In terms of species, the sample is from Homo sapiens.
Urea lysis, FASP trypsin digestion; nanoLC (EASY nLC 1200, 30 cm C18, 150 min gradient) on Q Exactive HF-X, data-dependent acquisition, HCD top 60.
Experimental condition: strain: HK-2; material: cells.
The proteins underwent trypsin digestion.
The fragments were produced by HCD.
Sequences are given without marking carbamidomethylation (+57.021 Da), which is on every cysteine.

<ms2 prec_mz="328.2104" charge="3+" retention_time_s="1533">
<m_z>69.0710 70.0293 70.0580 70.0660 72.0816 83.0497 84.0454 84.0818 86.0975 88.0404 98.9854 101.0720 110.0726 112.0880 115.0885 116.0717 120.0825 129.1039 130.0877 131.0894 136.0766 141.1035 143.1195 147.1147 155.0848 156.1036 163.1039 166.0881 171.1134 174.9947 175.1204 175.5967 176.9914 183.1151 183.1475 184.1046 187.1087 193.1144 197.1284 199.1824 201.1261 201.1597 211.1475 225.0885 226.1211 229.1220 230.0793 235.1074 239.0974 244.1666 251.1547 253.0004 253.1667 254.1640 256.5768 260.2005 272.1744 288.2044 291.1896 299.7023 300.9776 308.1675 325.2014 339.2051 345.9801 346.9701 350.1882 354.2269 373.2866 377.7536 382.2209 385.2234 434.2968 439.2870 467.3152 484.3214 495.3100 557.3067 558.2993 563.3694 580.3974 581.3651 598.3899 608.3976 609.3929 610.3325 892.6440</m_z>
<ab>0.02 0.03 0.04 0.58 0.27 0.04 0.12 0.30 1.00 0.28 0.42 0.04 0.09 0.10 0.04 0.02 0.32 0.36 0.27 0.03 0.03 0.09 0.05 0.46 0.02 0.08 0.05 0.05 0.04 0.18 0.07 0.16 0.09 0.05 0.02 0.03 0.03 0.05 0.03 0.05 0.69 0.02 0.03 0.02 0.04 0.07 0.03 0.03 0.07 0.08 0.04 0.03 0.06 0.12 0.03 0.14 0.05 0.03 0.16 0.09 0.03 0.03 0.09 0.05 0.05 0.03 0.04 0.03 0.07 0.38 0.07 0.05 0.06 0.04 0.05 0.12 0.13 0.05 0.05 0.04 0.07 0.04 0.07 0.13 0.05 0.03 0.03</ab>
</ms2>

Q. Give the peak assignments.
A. 147.1147 [y1 +K], 260.2005 [y2 +L], 373.2866 [y3 +L], 598.3899 [y5 +PQ], 299.7023 [y5²⁺], 377.7536 [y6²⁺ +R], 434.2968 [y7²⁺ +I], 229.1220 [b2 +DI], 385.2234 [b3 +R], 193.1144 [b3²⁺], 610.3325 [b5 +PQ], 129.1039 [y1-H2O], 130.0877 [y1-NH3], 484.3214 [y4-NH3], 581.3651 [y5-NH3], 291.1896 [y5-NH3²⁺], 184.1046 [b3-H2O²⁺], 88.0404 [a1], 201.1261 [a2], 226.1211 [int(PQ)], 254.1640 [int(RP)], 339.2051 [int(PQL)], 382.2209 [int(RPQ)], 495.3100 [int(IRPQ)], 70.0660 [imm P], 84.0454 [imm Q-NH3], 84.0818 [imm K-NH3], 86.0975 [imm L/I], 101.0720 [imm Q], 112.0880 [imm R-NH3], 131.0894 [y1-NH3+i]

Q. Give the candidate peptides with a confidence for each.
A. DIRPQLLK (confidence 99%)